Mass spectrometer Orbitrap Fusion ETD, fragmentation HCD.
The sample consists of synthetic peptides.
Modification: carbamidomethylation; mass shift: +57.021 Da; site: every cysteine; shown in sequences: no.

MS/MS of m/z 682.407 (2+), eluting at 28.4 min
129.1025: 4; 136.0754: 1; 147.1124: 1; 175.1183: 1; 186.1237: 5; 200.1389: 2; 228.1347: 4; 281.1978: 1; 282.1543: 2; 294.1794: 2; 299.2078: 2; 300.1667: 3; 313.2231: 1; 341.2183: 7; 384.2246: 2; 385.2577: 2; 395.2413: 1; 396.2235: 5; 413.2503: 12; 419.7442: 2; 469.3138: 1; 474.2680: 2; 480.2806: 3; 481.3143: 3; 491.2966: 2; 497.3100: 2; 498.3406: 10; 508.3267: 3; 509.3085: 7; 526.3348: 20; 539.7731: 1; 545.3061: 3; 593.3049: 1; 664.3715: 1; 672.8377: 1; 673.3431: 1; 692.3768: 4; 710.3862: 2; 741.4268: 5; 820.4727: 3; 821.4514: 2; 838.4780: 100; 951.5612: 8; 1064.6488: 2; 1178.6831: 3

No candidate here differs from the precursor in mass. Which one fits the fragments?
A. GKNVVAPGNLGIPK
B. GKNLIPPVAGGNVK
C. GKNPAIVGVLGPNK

GKNLIPPVAGGNVK (B). Per candidate, the matched b and y ions number 5 for A, 13 for B and 5 for C.

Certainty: firm, 99%
Fragment ions: 147.1124 [y1] | 474.2680 [y5] | 545.3061 [y6] | 741.4268 [y8] | 838.4780 [y9] | 419.7442 [y9 2+] | 951.5612 [y10] | 1064.6488 [y11] | 1178.6831 [y12] | 186.1237 [b2] | 300.1667 [b3] | 413.2503 [b4] | 526.3348 [b5] | 129.1025 [y1-H2O] | 821.4514 [y9-NH3] | 282.1543 [b3-H2O] | 395.2413 [b4-H2O] | 396.2235 [b4-NH3] | 508.3267 [b5-H2O] | 509.3085 [b5-NH3] | 385.2577 [a4] | 498.3406 [a5] | 200.1389 [internal NL-CO] | 228.1347 [internal NL] | 294.1794 [internal PPV] | 341.2183 [internal NLI] | 469.3138 [internal KNLI]